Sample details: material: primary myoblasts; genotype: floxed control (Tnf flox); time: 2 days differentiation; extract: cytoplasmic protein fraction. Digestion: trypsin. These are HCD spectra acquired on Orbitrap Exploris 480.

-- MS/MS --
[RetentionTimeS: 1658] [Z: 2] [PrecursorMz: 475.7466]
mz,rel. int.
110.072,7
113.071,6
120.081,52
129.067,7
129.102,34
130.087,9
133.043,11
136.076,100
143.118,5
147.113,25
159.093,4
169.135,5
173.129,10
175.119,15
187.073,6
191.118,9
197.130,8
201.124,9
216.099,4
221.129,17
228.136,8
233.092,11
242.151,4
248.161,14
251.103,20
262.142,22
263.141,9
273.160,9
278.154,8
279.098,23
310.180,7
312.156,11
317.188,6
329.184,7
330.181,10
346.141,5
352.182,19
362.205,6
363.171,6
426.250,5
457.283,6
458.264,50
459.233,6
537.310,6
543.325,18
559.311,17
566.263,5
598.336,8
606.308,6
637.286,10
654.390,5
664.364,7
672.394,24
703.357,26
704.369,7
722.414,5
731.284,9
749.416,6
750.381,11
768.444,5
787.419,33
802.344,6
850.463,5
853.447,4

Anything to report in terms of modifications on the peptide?
No modification to report.

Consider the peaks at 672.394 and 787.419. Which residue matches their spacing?
The step is 115.025; aspartate (D) has residue mass 115.027 and matches it.

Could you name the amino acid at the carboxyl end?
K, lysine.

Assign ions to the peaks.
129.10 y1-H2O+ | 130.09 y1-NH3+ | 136.08 imm(Y) | 147.11 y1+ | 251.10 a2+ | 262.14 y2+ | 279.10 b2+ | 312.16 internal-PVD | 458.26 y4+ | 559.31 y5+ | 654.39 y6-H2O+ | 672.39 y6+ | 787.42 y7+

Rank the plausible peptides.
YDLTPVDK
Certainty: near certain

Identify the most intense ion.
The peak at m/z 136.076 is imm(Y): the immonium ion of tyrosine.

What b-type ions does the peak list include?
b2.

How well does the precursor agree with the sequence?
Against the calculated m/z of 475.7451, the error is +3.1 ppm.